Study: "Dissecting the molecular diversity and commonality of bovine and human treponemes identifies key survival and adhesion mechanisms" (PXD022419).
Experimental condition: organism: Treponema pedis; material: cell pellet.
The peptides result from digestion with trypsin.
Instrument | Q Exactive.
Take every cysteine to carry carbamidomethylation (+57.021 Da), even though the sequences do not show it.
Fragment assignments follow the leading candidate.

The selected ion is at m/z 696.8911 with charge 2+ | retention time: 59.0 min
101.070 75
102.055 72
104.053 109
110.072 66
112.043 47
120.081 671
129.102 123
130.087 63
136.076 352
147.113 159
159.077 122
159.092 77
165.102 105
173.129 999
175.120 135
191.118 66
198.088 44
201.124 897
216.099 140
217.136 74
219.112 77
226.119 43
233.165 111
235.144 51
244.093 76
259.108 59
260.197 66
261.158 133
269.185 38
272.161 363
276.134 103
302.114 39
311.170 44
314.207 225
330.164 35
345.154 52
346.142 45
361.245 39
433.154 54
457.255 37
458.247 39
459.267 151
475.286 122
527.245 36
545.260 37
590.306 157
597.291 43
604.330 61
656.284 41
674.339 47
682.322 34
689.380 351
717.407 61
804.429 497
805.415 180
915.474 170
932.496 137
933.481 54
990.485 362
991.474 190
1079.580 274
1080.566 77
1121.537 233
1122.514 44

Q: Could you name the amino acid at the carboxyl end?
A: Lysine, K.

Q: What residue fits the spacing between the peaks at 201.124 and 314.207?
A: The observed gap, 113.083, agrees with the residue mass of leucine or isoleucine (L/I), 113.084.

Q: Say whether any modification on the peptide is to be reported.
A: No, there is none to report.

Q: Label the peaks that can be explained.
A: y1 +K at 147.113, y2 +I at 260.197, y3 +T at 361.245, y4 +N at 475.286, y5 +E at 604.330, y6 +L at 717.407, y8 +QS at 932.496, y9 +F at 1079.580, b2 +SL at 201.124, b3 +I at 314.207, y1-H2O at 129.102, y1-NH3 at 130.087, y8-NH3 at 915.474, y8-NH3++ at 458.247, a2 at 173.129, internal QS-H2O at 198.088, internal QS at 216.099, internal IF-CO at 233.165, internal EN at 244.093, internal IF at 261.158, internal FQ at 276.134, internal SLE at 330.164, immonium Q at 101.070, immonium E at 102.055, immonium F at 120.081

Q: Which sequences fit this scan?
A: {"SLIFQSLENTIK": "99%"}
Likely also present: SAIMWDVMGGVAR [z=2] - b2 at 159.077, y1 at 175.120, b3 at 272.161, y5 at 459.267, y6 at 590.306, y7 at 689.380, y9 at 990.485